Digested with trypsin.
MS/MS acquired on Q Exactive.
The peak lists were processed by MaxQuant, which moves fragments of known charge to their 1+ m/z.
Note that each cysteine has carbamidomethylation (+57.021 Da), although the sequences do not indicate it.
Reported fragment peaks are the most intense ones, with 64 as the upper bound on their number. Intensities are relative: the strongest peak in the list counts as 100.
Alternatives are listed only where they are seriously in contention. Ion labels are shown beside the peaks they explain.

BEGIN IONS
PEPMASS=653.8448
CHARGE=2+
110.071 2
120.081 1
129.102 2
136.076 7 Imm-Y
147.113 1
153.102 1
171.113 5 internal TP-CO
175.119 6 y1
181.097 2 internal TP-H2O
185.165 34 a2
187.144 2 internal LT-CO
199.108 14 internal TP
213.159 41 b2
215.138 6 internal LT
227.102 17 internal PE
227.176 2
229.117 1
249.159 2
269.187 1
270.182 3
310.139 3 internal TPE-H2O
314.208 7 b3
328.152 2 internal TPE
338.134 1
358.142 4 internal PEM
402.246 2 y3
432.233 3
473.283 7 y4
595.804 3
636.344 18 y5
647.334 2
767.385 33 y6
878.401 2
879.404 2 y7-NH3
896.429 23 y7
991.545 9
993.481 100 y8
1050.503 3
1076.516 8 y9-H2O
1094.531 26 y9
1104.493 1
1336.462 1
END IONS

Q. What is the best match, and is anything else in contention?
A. VLTPEMYANLR, near certain, 99%

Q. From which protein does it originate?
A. creatine kinase (ckbb, Q8AY63), residues 33 to 43.

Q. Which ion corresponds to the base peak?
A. Ion y8 is the peak at m/z 993.481: the last 8 residues (PEMYANLR), charge 1+.

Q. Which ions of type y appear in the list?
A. y1, y3, y4, y5, y6, y7, y8 and y9.